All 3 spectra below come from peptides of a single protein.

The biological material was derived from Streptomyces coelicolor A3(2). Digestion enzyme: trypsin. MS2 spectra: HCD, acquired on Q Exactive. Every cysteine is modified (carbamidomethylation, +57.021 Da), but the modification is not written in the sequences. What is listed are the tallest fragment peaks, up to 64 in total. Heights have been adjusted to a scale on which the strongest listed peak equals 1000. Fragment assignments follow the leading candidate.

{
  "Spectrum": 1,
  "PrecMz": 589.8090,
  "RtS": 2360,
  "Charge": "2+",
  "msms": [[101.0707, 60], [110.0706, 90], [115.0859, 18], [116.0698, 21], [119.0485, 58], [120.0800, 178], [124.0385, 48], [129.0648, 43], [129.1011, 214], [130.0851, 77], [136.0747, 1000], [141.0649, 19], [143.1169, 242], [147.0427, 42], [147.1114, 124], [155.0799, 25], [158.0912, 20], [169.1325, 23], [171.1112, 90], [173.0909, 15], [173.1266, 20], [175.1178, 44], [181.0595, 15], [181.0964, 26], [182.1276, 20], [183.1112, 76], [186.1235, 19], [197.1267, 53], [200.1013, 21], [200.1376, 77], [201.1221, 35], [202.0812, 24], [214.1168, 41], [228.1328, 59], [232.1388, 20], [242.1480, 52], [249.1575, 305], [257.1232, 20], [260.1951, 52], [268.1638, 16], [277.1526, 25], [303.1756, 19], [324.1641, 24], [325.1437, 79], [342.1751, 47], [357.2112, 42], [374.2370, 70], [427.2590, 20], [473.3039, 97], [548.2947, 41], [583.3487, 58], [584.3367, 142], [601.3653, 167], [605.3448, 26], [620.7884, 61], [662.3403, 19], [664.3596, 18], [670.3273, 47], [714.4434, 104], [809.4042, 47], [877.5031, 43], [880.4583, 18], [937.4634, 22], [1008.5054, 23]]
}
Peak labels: 120.0800 = imm. F | 129.1011 = y1-H2O | 130.0851 = y1-NH3 | 143.1169 = a2 | 147.1114 = y1 | 171.1112 = b2 | 200.1013 = int. AGA | 242.1480 = b3 | 260.1951 = y2 | 548.2947 = y5 | 662.3403 = y6 | 809.4042 = y7 | 937.4634 = y9 | 1008.5054 = y10
Candidates: {"GLAGAFNSNSIK": "98%"}

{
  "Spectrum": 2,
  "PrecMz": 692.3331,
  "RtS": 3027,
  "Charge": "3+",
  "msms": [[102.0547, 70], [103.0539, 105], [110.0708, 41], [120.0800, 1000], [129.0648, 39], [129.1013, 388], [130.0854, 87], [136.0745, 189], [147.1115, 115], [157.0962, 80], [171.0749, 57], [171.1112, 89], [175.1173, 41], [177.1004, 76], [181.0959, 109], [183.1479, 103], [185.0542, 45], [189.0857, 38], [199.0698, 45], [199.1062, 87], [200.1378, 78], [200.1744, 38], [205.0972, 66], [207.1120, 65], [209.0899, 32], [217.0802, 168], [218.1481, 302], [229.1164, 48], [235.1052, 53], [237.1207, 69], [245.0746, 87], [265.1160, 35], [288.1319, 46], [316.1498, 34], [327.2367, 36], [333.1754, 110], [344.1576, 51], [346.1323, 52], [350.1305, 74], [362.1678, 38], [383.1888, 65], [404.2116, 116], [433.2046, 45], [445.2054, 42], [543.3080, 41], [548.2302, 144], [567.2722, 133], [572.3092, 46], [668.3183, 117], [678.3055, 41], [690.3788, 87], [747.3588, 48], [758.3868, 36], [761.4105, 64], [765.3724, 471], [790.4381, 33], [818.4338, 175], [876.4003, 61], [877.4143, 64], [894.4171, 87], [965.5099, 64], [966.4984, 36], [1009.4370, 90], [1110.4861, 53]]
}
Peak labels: 102.0547 = imm. E | 120.0800 = imm. F | 129.0648 = int. AG | 129.1013 = y1-H2O | 130.0854 = y1-NH3 | 136.0745 = imm. Y | 147.1115 = y1 | 171.1112 = int. PT-CO | 177.1004 = int. GF-CO | 181.0959 = int. PT-H2O | 189.0857 = int. ES-CO | 199.0698 = int. ES-H2O | 199.1062 = int. PT | 200.1378 = y2-H2O | 200.1744 = a2 | 205.0972 = int. GF | 207.1120 = int. SF-CO | 217.0802 = int. ES | 218.1481 = y2 | 229.1164 = int. VE | 235.1052 = int. SF | 237.1207 = int. TY-CO | 245.0746 = int. DE | 265.1160 = int. TY | 316.1498 = y3-NH3 | 327.2367 = b3 | 333.1754 = y3 | 344.1576 = int. PTY-H2O | 350.1305 = int. YAD | 362.1678 = int. PTY | 383.1888 = y7++ | 404.2116 = y4 | 433.2046 = int. PTYA | 543.3080 = b5 | 548.2302 = int. PTYAD | 567.2722 = y5 | 668.3183 = y6 | 690.3788 = b6 | 747.3588 = y7-H2O | 761.4105 = b7 | 765.3724 = y7 | 790.4381 = a8 | 818.4338 = b8 | 876.4003 = y8-H2O | 894.4171 = y8 | 965.5099 = b9 | 1009.4370 = y9 | 1110.4861 = y10
Candidates: {"KVVESFAGFTDEPTYADAK": "99%"}

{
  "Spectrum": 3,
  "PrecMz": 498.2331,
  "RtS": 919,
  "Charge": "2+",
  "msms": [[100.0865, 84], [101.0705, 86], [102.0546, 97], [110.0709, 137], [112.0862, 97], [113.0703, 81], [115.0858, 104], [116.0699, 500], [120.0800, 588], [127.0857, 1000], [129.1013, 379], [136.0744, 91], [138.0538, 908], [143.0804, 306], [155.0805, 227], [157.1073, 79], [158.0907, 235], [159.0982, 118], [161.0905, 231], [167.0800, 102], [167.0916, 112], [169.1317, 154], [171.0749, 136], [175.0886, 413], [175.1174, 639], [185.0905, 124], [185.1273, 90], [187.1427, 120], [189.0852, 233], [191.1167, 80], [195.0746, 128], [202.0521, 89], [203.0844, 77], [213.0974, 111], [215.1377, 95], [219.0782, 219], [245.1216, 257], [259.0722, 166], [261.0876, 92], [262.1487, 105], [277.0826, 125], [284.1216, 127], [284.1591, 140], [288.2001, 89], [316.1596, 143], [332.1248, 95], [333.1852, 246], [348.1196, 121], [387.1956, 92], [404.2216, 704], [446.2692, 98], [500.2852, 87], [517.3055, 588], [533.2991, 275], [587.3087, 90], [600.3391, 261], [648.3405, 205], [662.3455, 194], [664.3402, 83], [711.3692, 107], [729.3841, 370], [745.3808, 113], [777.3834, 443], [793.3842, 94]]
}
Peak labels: 102.0546 = imm. E | 112.0862 = imm. R-NH3 | 155.0805 = b2-CH4SO | 157.1073 = y1-H2O | 158.0907 = y1-NH3 | 175.1174 = y1 | 219.0782 = b2 | 245.1216 = y2-NH3 | 262.1487 = y2 | 284.1216 = b3-CH4SO | 316.1596 = y3-NH3 | 333.1852 = y3 | 348.1196 = b3 | 387.1956 = y4-NH3 | 404.2216 = y4 | 517.3055 = y5 | 648.3405 = y6 | 777.3834 = y7
Candidates: {"AM[+15.9949]EMIAASR": "99%"}

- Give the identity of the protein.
  ATP synthase gamma chain (atpG, Q9K4D4).

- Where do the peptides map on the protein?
  AMEMIAASR (24-32), GLAGAFNSNSIK (87-98), KVVESFAGFTDEPTYADAK (133-151).

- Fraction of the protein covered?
  The peptides cover 40 of the 305 residues, i.e. 13%.